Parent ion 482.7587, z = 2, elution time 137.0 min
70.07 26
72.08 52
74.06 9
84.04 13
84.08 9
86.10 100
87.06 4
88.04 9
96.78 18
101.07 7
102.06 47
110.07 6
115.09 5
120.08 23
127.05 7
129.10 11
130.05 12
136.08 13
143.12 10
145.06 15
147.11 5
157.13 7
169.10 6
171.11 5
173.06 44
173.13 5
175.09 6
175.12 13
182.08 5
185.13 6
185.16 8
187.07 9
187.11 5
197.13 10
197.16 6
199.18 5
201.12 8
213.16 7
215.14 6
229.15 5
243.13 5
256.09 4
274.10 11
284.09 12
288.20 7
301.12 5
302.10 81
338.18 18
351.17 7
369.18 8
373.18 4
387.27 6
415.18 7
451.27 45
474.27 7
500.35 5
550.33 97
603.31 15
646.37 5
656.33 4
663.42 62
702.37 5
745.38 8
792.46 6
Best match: DGELVLYR
Confidence: secure
Mods: none
Mass error: +0.3 ppm
Backbone bonds with an ion: 6 of 7
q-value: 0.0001
Observed mass: 963.503 Da
Residues the ladder does not order: D1-G2
Assignments: 86.10 -> imm. L/I, 550.33 -> y4, 302.10 -> b3, 663.42 -> y5, 72.08 -> imm. V, 102.06 -> imm. E, 451.27 -> y3, 173.06 -> b2, 338.18 -> y2, 145.06 -> a2, 136.08 -> imm. Y, 175.12 -> y1, 84.04 -> imm. E-H2O, 284.09 -> b3-H2O, 274.10 -> a3, 187.07 -> internal GE, 88.04 -> a1, 185.16 -> internal LV-CO, 415.18 -> b4, 213.16 -> internal LV, 215.14 -> internal EL-CO, 792.46 -> y6, 243.13 -> internal EL

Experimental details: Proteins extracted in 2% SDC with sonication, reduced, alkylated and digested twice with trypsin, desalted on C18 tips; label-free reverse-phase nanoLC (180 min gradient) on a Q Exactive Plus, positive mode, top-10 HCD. Protein cleavage by trypsin. How were the ions fragmented? By HCD.